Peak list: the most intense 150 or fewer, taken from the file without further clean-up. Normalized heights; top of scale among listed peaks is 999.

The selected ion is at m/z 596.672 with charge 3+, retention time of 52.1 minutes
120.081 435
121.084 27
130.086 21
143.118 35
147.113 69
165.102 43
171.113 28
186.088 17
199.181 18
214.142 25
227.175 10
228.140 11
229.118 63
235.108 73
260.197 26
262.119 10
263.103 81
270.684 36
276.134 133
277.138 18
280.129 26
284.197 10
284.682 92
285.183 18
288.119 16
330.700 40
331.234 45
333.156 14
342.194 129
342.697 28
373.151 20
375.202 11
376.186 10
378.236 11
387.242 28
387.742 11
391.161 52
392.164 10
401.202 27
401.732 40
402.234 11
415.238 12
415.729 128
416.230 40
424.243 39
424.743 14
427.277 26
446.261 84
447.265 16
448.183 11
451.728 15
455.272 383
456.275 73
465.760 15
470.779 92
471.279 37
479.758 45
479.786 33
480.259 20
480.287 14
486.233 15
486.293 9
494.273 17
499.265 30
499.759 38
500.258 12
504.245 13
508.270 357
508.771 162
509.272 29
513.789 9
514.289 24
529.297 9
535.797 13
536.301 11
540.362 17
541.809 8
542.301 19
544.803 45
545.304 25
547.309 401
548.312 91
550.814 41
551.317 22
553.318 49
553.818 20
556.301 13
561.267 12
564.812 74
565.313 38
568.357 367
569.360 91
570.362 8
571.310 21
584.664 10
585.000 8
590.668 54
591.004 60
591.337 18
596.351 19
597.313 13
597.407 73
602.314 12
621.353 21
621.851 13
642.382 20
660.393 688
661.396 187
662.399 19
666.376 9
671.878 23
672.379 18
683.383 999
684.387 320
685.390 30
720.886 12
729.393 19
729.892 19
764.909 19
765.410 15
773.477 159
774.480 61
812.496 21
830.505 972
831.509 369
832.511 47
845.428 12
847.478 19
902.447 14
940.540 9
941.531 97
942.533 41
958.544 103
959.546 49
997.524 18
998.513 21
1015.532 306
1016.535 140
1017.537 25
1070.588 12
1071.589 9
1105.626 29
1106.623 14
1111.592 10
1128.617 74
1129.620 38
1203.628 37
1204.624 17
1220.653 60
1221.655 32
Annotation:
y1 +K: 147.113
y2 +I: 260.197
y3 +A: 331.234
y4 +D: 446.261
y5 +T: 547.309
y6 +L: 660.393
y6^2: 330.700
y7 +L: 773.477
y7^2: 387.242
y8 +G: 830.505
y9^2 +Q: 479.786
y10 +F: 1105.626
y10^2: 553.318
y11 +D: 1220.653
b4: 455.272
b4^2: 228.140
b5 +I: 568.357
b5^2: 284.682
b6 +D: 683.383
b7^2 +F: 415.729
b8^2 +Q: 479.758
b9 +G: 1015.532
b9^2: 508.270
b10 +L: 1128.617
b10^2: 564.812
b11^2 +L: 621.353
b12^2 +T: 671.878
b13^2 +D: 729.393
b14^2 +A: 764.909
y1-NH3: 130.086
y5-H2O: 529.297
y6-H2O: 642.382
y7-H2O^2: 378.236
y9-H2O: 940.540
y9-NH3: 941.531
y9-H2O^2: 470.779
y10-NH3^2: 544.803
y11-NH3: 1203.628
y11-NH3^2: 602.314
b9-H2O: 997.524
b9-NH3: 998.513
b9-H2O^2: 499.265
b9-NH3^2: 499.759
b10-NH3: 1111.592
b10-NH3^2: 556.301
a4: 427.277
a5: 540.362
prec-H2O^3: 590.668
GL-CO internal: 143.118
GL internal: 171.113
GQ internal: 186.088
II-CO internal: 199.181
II internal: 227.175
ID internal: 229.118
DF-CO internal: 235.108
DF internal: 263.103
FQ internal: 276.134
GLL internal: 284.197
TDA internal: 288.119
FQG internal: 333.156
IDF internal: 376.186
DFQ internal: 391.161
LTDA internal: 401.202
DFQG internal: 448.183
IDFQ internal: 504.245
immonium F: 120.081
immonium F+i: 121.084
FQ internal+i: 277.138
b5^2+i: 285.183
y7^2+i: 387.742
DFQ internal+i: 392.164
b7^2+i: 416.230
y4+i: 447.265
b4+i: 456.275
y9-H2O^2+i: 471.279
b8^2+i: 480.259
y9^2+i: 480.287
b9-NH3^2+i: 500.258
b9^2+i: 508.771
b9^2+2i: 509.272
y10-NH3^2+i: 545.304
y5+i: 548.312
y10^2+i: 553.818
b10^2+i: 565.313
b5+i: 569.360
b5+2i: 570.362
prec-H2O^3+i: 591.004
prec-H2O^3+2i: 591.337
b11^2+i: 621.851
y6+i: 661.396
y6+2i: 662.399
b12^2+i: 672.379
b6+i: 684.387
b6+2i: 685.390
b13^2+i: 729.892
b14^2+i: 765.410
y7+i: 774.480
y8+i: 831.509
y8+2i: 832.511
y9-NH3+i: 942.533
b9+i: 1016.535
b9+2i: 1017.537
y10+i: 1106.623
b10+i: 1129.620
y11-NH3+i: 1204.624
y11+i: 1221.655
Best match: RGQIIDFQGLLTDAIK 99%
Mods: none | Monoisotopic mass: 1786.9941 Da | Share of listed intensity explained: 90% | Cleavages seen: 12 of 15 | Residues the ladder does not order: R1-I4

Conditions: The sample: run type: standard. Method used for fragmentation: HCD. Source: synthetic peptides.